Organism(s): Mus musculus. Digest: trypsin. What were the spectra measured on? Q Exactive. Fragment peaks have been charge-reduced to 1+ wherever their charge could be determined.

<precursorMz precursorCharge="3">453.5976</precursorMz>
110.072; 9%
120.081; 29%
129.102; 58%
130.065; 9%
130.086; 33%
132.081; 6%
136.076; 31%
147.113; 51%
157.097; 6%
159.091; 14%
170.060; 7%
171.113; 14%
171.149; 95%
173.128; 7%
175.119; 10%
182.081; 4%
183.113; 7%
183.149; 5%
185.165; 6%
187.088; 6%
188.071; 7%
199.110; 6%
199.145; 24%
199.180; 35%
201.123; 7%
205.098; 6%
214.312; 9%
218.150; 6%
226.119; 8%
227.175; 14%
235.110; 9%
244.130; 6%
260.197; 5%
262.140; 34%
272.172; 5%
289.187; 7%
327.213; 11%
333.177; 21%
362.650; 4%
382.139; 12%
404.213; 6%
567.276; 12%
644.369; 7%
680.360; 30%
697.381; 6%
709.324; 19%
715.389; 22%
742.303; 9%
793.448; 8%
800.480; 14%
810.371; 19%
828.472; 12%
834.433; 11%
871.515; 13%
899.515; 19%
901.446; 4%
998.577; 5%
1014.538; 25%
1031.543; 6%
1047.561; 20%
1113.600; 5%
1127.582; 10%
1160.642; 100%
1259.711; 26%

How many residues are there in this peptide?
It has 13 residues.

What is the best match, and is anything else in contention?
{"VVLGRPGFSIADK": 0.99}

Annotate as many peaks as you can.
y1 147.11, y2 262.14, y3 333.18, y6 680.36, y8 834.43, y10 1047.56, y11 1160.64, y12 1259.71, b2 199.15, y1-H2O 129.10, y1-NH3 130.09, y2-H2O 244.13, a2 171.15, internal LG 171.11, internal SI-CO 173.13, internal SI-H2O 183.11, internal SI 201.12, internal GF 205.10, internal FS 235.11, internal LGR 327.21, Imm-F 120.08